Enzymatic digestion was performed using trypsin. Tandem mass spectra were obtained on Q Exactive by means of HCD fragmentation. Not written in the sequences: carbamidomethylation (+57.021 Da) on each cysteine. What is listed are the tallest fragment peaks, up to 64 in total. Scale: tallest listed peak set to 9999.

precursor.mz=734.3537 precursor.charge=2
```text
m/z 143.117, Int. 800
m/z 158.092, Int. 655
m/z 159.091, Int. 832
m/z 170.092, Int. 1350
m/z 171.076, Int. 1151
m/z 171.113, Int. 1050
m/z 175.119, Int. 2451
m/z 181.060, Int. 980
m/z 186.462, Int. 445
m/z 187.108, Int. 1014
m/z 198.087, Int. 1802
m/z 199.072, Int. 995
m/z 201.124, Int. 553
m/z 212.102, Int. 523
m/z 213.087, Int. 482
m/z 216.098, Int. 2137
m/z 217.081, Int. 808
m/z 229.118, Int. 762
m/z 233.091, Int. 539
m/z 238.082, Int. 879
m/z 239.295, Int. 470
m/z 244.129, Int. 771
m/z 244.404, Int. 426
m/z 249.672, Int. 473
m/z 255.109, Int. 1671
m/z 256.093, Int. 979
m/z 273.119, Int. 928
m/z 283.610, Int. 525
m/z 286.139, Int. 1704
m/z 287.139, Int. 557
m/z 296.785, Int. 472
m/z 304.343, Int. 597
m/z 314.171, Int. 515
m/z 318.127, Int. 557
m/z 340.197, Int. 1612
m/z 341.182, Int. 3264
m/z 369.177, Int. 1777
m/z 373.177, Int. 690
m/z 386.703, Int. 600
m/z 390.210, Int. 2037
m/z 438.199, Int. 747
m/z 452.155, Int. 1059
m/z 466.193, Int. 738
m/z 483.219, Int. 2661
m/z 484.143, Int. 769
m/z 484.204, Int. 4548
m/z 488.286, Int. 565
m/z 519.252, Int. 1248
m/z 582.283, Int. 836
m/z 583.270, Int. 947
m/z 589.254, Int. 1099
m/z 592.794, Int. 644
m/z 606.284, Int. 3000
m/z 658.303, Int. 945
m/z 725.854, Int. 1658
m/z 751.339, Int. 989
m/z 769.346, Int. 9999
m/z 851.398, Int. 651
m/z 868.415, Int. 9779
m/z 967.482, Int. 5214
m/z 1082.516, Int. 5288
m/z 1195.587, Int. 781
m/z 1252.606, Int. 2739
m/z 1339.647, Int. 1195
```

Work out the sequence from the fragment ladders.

Precursor m/z 734.3537 at 2+ works out to 1466.693 Da neutral mass.

Beginning at water plus a proton (19.018), read the y ions from the C-terminus:
y1 175.119: +156.101 = R
y3 390.210: +215.091 = perhaps N + T, or Q + S (order unknown)
y4 519.252: +129.042 = E
y5 606.284: +87.032 = S
y6 769.346: +163.062 = Y
y7 868.415: +99.069 = V
y8 967.482: +99.067 = V
y9 1082.516: +115.034 = D
y10 1195.587: +113.071 = L/I
y11 1252.606: +57.019 = G
y12 1339.647: +87.041 = S
Step from the final y ion to the whole peptide (MH+): 128.05 = Q

b series, read from the N-terminus, starting from a proton (1.007):
b2 216.098: +215.091 = perhaps N + T, or Q + S (order unknown)
b3 273.119: +57.021 = G

From these steps alone: QSGLDVVYSE<gap 215.091>R. L stands for leucine or isoleucine, which have the same mass.

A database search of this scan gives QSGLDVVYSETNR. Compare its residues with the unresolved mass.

Gap 215.091 -> TN (215.091)
Whole peptide: calculated 1466.700 Da, measured 1466.693.

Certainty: 99%
Assignments: GL-CO internal (143.117); y1-NH3+ (158.092); GL internal (171.113); y1+ (175.119); b2-H2O+ (198.087); b2-NH3+ (199.072); LD-CO internal (201.124); b2+ (216.098); SE internal (217.081); LD internal (229.118); b3-H2O+ (255.109); b3-NH3+ (256.093); b3+ (273.119); GLD internal (286.139); DVV internal (314.171); SET internal (318.127); b4-NH3+ (369.177); y3+ (390.210); b5-H2O+ (483.219); b5-NH3+ (484.204); y4+ (519.252); b6-H2O+ (582.283); b6-NH3+ (583.270); y5-NH3+ (589.254); y5+ (606.284); y6-H2O+ (751.339); y6+ (769.346); y7+ (868.415); y8+ (967.482); y9+ (1082.516); y10+ (1195.587); y11+ (1252.606); y12+ (1339.647)